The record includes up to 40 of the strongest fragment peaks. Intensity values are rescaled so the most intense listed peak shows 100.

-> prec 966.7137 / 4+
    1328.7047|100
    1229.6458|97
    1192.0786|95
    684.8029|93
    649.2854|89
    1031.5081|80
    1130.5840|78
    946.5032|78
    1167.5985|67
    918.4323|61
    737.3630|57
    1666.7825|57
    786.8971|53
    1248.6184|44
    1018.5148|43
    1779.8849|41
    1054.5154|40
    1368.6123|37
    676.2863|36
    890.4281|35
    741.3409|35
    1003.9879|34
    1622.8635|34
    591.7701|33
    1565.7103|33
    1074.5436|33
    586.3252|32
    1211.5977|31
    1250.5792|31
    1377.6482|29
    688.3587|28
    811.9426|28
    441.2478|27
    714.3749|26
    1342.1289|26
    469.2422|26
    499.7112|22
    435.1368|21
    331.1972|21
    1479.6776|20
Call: KHSDNEAESLADALSSTTNILTSDLFEEEKQESPK
P(correct): 0.90
Modified residues: none | Formula: C162H259N43O66 | Calculated mass: 3862.8232 Da | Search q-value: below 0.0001 | Order not fixed by the main ion series: K1-S9, S15-T17, N19-I20, S23-L25, F26-E32, S33-K35
Labelled peaks: y3 (331.1972) | b9^2 (499.7112) | b11^2 (591.7701) | b12^2 (649.2854) | b13-NH3^2 (676.2863) | b13^2 (684.8029) | b14^2 (741.3409) | y15^2 (890.4281) | y25^3 (918.4323) | y17^2 (1003.9879) | y18^2 (1054.5154) | y21^2 (1192.0786) | y22^2 (1248.6184) | y10 (1250.5792) | b13 (1368.6123) | y13 (1565.7103) | y14 (1666.7825) | y15 (1779.8849)

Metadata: Taxonomy: Mus musculus. Experimental condition: material: nuclear extract; extract: GFP-trap immunoprecipitate. Protease used: trypsin. Instrument used: Q Exactive HF-X. Fragmentation used: HCD.